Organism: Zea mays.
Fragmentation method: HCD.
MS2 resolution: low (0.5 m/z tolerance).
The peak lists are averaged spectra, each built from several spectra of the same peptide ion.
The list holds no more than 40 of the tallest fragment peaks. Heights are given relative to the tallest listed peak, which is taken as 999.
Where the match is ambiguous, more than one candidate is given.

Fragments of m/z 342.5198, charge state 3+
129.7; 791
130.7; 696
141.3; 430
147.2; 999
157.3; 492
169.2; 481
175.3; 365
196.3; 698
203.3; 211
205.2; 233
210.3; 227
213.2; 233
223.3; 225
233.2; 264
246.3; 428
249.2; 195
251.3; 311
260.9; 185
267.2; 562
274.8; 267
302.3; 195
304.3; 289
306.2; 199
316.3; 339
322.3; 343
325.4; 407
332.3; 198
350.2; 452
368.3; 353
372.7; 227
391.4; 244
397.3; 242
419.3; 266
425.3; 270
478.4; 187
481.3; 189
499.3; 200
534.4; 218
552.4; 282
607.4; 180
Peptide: PALHETMVK
Estimated probability: 0.99
Modifications: none
Formula: C45H76N12O13S
Explained intensity: 34%
Residues the ladder does not order: P1-A2
Ion assignments: 141.3 a2; 147.2 y1; 169.2 b2; 210.3 b4 2+; 246.3 y2; 249.2 y6 3+; 274.8 b5 2+; 304.3 y5 2+; 325.4 b6 2+; 372.7 y6 2+; 419.3 b4; 478.4 y4; 607.4 y5